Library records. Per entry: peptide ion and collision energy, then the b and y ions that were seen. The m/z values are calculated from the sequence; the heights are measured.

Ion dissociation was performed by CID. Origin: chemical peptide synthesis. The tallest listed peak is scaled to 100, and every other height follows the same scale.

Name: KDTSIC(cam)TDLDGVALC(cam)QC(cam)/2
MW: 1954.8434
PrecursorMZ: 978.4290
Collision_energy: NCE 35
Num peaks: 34
307.107 5 y2
345.177 3 b3
432.209 3 b4
461.203 1 b8++
467.138 32 y3
545.293 14 b5
575.258 1 b10++
580.222 16 y4
651.259 51 y5
653.303 2 b12++
705.324 8 b6
745.364 2 b14++
750.327 5 y6
806.371 9 b7
807.349 29 y7
825.379 3 b15++
889.408 24 b16++
921.398 16 b8
922.376 21 y8
1034.482 24 b9
1035.460 18 y9
1149.509 38 b10
1150.487 18 y10
1206.531 5 b11
1251.534 9 y11
1305.599 100 b12
1376.636 34 b13
1411.565 23 y12
1489.720 48 b14
1524.649 3 y13
1611.681 2 y14
1649.751 15 b15
1712.729 1 y15
1777.810 1 b16

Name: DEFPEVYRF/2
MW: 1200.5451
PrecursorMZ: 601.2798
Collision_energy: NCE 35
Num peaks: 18
245.077 33 b2
322.187 6 y2
357.184 1 y5++
392.145 29 b3
405.711 17 y6++
479.245 51 y7++
485.251 13 y3
489.198 2 b4
518.740 17 b8++
543.766 1 y8++
584.319 9 y4
618.241 1 b5
713.362 4 y5
717.309 8 b6
810.414 100 y6
880.372 4 b7
957.483 15 y7
1036.473 5 b8

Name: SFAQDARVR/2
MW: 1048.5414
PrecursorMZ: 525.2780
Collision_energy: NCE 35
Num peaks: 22
175.119 23 y1
235.108 34 b2
251.166 45 y4++
274.187 11 y2
306.145 14 b3
308.680 6 y5++
372.709 9 y6++
388.688 2 b7++
408.228 30 y7++
430.288 4 y3
434.203 4 b4
438.222 2 b8++
481.762 12 y8++
501.326 100 y4
549.230 21 b5
616.353 15 y5
620.267 1 b6
744.411 7 y6
776.369 23 b7
815.448 7 y7
875.437 37 b8
962.517 1 y8

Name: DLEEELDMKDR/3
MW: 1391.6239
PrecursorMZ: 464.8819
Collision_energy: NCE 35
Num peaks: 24
175.119 1 y1
209.624 1 y3++
229.118 10 b2
275.144 2 y4++
290.146 1 y2
332.658 2 y5++
358.161 3 b3
389.200 3 y6++
418.241 1 y3
453.721 6 y7++
487.203 1 b4
518.242 27 y8++
549.281 1 y4
552.250 1 b9++
582.764 100 y9++
609.763 1 b10++
616.246 1 b5
639.306 1 y10++
664.308 1 y5
729.330 1 b6
777.392 1 y6
844.357 1 b7
906.435 1 y7
975.398 1 b8

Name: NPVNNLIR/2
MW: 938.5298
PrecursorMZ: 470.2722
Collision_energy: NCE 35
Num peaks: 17
175.119 17 y1
212.103 14 b2
258.169 1 y4++
288.203 16 y2
311.171 24 b3
315.190 1 y5++
364.724 15 y6++
401.287 9 y3
413.251 100 y7++
425.214 4 b4
515.330 17 y4
539.257 2 b5
629.373 81 y5
652.341 4 b6
728.441 29 y6
765.425 6 b7
825.494 2 y7

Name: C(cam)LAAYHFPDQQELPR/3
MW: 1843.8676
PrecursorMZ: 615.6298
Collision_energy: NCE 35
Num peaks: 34
175.119 1 y1
272.172 3 y2
274.122 7 b2
321.682 1 y5++
345.159 9 b3
358.663 2 b6++
385.256 3 y3
416.196 3 b4
432.197 7 b7++
443.225 1 y7++
491.751 9 y8++
514.298 5 y4
538.237 2 b9++
565.285 7 y9++
579.260 3 b5
602.266 1 b10++
633.815 4 y10++
642.357 4 y5
666.296 2 b11++
715.347 15 y11++
716.318 5 b6
730.817 3 b12++
750.865 27 y12++
770.416 3 y6
786.384 100 y13++
787.359 29 b13++
842.926 3 y14++
863.387 3 b7
885.442 1 y7
960.440 1 b8
982.495 8 y8
1075.467 1 b9
1129.564 1 y9
1203.525 1 b10

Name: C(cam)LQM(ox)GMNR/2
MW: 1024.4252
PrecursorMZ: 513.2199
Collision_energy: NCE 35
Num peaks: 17
175.119 11 y1
239.116 1 y4++
274.122 28 b2
289.162 18 y2
312.633 1 y5++
376.663 15 y6++
402.181 23 b3
420.202 6 y3
433.205 5 y7++
477.224 44 y4
549.216 14 b4
606.237 3 b5
624.259 51 y5
737.278 7 b6
752.318 100 y6
851.321 19 b7
865.402 4 y7

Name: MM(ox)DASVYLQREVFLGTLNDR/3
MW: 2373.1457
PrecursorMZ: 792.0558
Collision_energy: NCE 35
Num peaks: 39
259.140 1 y4++
279.083 5 b2
290.146 1 y2
309.664 1 y5++
338.175 1 y6++
394.110 6 b3
404.189 7 y3
465.147 8 b4
517.273 9 y4
552.179 4 b5
582.306 3 y10++
606.281 7 b10++
618.321 18 y5
651.248 7 b6
660.357 11 y11++
675.342 66 y6
724.386 15 y12++
780.928 26 y13++
788.426 1 y7
850.413 30 b14++
862.460 44 y14++
878.923 6 b15++
911.994 22 y15++
927.395 3 b8
929.447 5 b16++
935.495 36 y8
955.510 47 y16++
985.989 2 b17++
991.029 25 y17++
1034.563 7 y9
1043.011 4 b18++
1048.542 100 y18++
1122.060 16 y19++
1163.605 3 y10
1211.555 2 b10
1319.707 1 y11
1439.666 3 b12
1447.765 1 y12
1699.818 1 b14

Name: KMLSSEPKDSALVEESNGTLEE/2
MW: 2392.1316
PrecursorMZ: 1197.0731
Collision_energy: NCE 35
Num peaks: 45
373.227 2 b3
390.187 2 y3
460.259 3 b4
491.235 2 y4
547.291 6 b5
548.256 5 y5
644.334 4 b12++
662.299 7 y6
676.333 51 b6
749.331 15 y7
758.390 3 b14++
773.386 4 b7
822.911 8 b15++
859.410 3 y16++
866.427 3 b16++
878.374 11 y8
901.481 15 b8
923.449 18 b17++
951.959 8 b18++
967.447 4 y18++
1002.483 34 b19++
1007.416 24 y9
1010.963 3 y19++
1016.508 42 b9
1059.025 39 b20++
1067.505 12 y20++
1103.540 13 b10
1106.485 18 y10
1133.026 20 y21++
1174.577 26 b11
1219.569 4 y11
1287.661 49 b12
1290.606 3 y12
1377.638 10 y13
1386.730 100 b13
1492.665 2 y14
1515.772 46 b14
1620.760 3 y15
1644.815 40 b15
1717.813 55 y16
1731.847 13 b16
1845.890 7 b17
1846.855 10 y17
1902.911 3 b18
1933.887 4 y18